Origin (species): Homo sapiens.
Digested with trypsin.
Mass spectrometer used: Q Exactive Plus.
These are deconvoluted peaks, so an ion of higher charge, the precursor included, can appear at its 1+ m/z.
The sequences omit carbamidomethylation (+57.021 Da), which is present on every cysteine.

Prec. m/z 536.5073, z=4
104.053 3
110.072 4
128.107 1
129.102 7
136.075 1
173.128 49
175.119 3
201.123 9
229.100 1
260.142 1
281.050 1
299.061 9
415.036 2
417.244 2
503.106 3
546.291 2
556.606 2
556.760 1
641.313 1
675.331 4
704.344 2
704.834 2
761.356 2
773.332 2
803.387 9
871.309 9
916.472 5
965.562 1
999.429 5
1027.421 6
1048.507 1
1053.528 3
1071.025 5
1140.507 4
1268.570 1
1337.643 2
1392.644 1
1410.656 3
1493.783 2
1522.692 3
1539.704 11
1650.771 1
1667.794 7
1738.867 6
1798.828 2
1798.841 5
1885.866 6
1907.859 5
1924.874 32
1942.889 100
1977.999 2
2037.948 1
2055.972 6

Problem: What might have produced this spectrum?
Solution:
1. SLGSMKEENNHLQEELER - high, 99%

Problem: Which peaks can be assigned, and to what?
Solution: 104.053 -> imm. M; 110.072 -> imm. H; 173.128 -> a2; 175.119 -> y1; 201.123 -> b2; 260.142 -> internal MK; 417.244 -> y3; 546.291 -> y4; 556.606 -> y13^3; 641.313 -> y10^2; 675.331 -> y5; 761.356 -> y12-18^2; 803.387 -> y6; 916.472 -> y7; 1053.528 -> y8; 1392.644 -> y11-18; 1410.656 -> y11; 1539.704 -> y12; 1650.771 -> y13-17; 1667.794 -> y13; 1798.841 -> y14; 1885.866 -> y15; 1924.874 -> y16-18; 1942.889 -> y16; 2037.948 -> y17-18; 2055.972 -> y17

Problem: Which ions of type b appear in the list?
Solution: b2.

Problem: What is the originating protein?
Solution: Thyroid receptor-interacting protein 11 (TRIP11, Q15643), residues 854 to 871.

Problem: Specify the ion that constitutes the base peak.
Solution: At m/z 1942.889 the ion is y16, which denotes the last 16 residues (GSMKEENNHLQEELER), charge 1+.